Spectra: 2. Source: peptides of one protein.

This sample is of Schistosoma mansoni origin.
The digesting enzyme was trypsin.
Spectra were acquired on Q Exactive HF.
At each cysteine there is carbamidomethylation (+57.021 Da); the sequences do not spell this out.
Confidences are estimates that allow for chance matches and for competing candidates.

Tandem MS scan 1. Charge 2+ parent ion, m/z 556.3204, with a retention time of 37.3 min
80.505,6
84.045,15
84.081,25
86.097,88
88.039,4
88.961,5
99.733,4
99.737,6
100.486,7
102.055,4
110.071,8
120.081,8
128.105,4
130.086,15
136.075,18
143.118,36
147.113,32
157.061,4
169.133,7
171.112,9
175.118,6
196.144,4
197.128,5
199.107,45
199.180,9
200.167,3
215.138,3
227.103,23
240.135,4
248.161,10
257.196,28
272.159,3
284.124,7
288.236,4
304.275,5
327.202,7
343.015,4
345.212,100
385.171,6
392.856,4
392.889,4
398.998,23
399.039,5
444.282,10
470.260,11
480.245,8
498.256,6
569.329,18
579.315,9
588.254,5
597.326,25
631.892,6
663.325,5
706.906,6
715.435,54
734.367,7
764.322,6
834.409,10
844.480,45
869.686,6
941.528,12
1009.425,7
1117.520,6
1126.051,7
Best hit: AVPEGTLVPTK [99%]
Identified fragments: 147.113 is y1+, 248.161 is y2+, 345.212 is y3+, 444.282 is y4+, 715.435 is y7+, 844.480 is y8+, 941.528 is y9+, 171.112 is b2+, 130.086 is y1-NH3+, 327.202 is y3-H2O+, 143.118 is a2+, 169.133 is internal VP-CO, 197.128 is internal VP, 199.107 is internal PT, 215.138 is internal TL, 227.103 is internal PE, 272.159 is internal GTL, 284.124 is internal PEG, 385.171 is internal PEGT, 498.256 is internal PEGTL, 597.326 is internal PEGTLV, 84.045 is immonium E-H2O, 84.081 is immonium K-NH3, 86.097 is immonium L/I, 102.055 is immonium E

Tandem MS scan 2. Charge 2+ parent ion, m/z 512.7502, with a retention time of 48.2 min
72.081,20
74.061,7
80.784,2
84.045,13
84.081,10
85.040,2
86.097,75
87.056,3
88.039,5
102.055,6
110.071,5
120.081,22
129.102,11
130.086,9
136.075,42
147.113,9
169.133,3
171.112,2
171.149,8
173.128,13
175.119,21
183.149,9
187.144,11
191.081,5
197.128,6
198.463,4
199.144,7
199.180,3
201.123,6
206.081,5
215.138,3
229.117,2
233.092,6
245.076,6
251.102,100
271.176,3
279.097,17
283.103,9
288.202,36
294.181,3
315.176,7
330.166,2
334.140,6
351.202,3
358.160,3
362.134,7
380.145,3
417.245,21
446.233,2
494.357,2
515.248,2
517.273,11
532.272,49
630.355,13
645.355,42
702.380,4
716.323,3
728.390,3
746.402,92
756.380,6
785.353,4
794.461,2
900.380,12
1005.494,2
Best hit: DYTLDEIR [99%]
Identified fragments: 175.119 is y1+, 288.202 is y2+, 417.245 is y3+, 532.272 is y4+, 645.355 is y5+, 746.402 is y6+, 279.097 is b2+, 380.145 is b3+, 271.176 is y2-NH3+, 515.248 is y4-NH3+, 728.390 is y6-H2O+, 446.233 is y7-H2O++, 362.134 is b3-H2O+, 88.039 is a1+, 251.102 is a2+, 187.144 is internal TL-CO, 197.128 is internal TL-H2O, 201.123 is internal LD-CO, 215.138 is internal TL, 229.117 is internal LD, 245.076 is internal DE, 330.166 is internal TLD, 358.160 is internal LDE, 74.061 is immonium T, 84.045 is immonium E-H2O, 86.097 is immonium L/I, 102.055 is immonium E, 136.075 is immonium Y

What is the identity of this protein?
Nicotinamide phosphoribosyltransferase (G4VE80).

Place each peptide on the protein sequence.
AVPEGTLVPTK (110-120), DYTLDEIR (455-462).

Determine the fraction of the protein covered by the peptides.
Covered residues: 19/472 (4%).